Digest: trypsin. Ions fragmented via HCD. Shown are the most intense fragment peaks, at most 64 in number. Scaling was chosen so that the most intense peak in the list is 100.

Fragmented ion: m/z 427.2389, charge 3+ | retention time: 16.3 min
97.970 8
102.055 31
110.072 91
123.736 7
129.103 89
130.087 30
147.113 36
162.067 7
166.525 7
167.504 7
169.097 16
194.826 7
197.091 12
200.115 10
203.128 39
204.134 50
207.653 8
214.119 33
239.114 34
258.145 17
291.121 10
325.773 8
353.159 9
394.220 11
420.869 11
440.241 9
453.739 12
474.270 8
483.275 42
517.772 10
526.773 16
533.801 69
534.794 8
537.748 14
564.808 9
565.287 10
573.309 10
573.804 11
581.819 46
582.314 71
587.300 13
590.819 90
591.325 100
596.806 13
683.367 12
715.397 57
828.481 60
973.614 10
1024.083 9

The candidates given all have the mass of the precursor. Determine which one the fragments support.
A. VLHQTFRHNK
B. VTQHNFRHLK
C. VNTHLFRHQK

Candidate C. b and y ions matched in the spectrum: 2 for A, 2 for B and 7 for C.

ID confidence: confident
Marked peaks:
imm H: 110.072
y1-H2O: 129.103
y1-NH3: 130.087
y1: 147.113
b2-NH3: 197.091
b2: 214.119
int. TH: 239.114
y2-NH3: 258.145
int. NTH: 353.159
y3-H2O: 394.220
y7(2+): 483.275
y8(2+): 533.801
y9-H2O(2+): 581.819
y9-NH3(2+): 582.314
y9(2+): 590.819
y9(2+) isotope: 591.325
y5: 715.397
y6: 828.481